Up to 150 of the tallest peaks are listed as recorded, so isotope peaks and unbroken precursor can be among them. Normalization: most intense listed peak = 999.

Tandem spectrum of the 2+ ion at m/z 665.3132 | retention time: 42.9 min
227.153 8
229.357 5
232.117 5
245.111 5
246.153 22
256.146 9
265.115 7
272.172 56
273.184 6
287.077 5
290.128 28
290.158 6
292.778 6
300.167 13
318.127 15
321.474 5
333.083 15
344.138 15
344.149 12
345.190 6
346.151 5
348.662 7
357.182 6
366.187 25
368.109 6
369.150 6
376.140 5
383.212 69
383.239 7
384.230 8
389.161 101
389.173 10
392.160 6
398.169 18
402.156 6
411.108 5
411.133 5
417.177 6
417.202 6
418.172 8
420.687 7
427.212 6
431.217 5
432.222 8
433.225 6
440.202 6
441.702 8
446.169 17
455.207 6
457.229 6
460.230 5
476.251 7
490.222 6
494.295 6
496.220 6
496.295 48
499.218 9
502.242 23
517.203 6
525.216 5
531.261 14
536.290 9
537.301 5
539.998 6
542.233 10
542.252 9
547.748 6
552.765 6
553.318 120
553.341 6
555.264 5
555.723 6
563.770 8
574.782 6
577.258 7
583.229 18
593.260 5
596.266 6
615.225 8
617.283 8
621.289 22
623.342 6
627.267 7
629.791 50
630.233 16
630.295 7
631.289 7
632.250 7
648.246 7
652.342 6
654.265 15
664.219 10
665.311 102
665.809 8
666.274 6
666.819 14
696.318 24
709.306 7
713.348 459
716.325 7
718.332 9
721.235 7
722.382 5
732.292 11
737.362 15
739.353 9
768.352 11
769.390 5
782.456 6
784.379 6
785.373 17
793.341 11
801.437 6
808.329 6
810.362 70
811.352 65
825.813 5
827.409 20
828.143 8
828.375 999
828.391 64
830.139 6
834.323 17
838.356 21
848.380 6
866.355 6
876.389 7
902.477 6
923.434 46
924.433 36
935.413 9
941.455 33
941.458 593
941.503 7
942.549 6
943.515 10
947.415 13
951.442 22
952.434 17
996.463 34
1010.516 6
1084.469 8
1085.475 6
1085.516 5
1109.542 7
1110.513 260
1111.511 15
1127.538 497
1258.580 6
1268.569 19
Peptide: AMWIDC[Carbamidomethyl]GIHAR [0.99]
PTMs: carbamidomethylation on C6 | Elemental formula: C57H88N18O15S2
Matched peaks: 246.153 y2+; 272.172 int WI-CO; 300.167 int WI; 318.127 int MW; 333.083 int DC[Carbamidomethyl]G; 348.662 y6-NH3++; 357.182 y6++; 366.187 y3-NH3+; 383.212 y3+; 389.161 b3+; 446.169 int IDC[Carbamidomethyl]G; 496.295 y4+; 502.242 b4+; 536.290 y5-NH3+; 553.318 y5+; 555.264 y9-H2O++; 629.791 y10++; 630.295 y10++ 13C; 665.311 p++; 665.809 p++ 13C; 696.318 y6-NH3+; 713.348 y6+; 810.362 y7-H2O+; 811.352 y7-NH3+; 828.375 y7+; 834.323 b7+; 923.434 y8-H2O+; 924.433 y8-H2O+ 13C; 941.458 y8+; 947.415 b8+; 1084.469 b9+; 1085.475 b9+ 13C; 1110.513 y9-NH3+; 1111.511 y9-NH3+ 13C; 1127.538 y9+; 1258.580 y10+

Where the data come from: Digestion protease: trypsin. Tandem mass spectra were obtained on timsTOF Pro.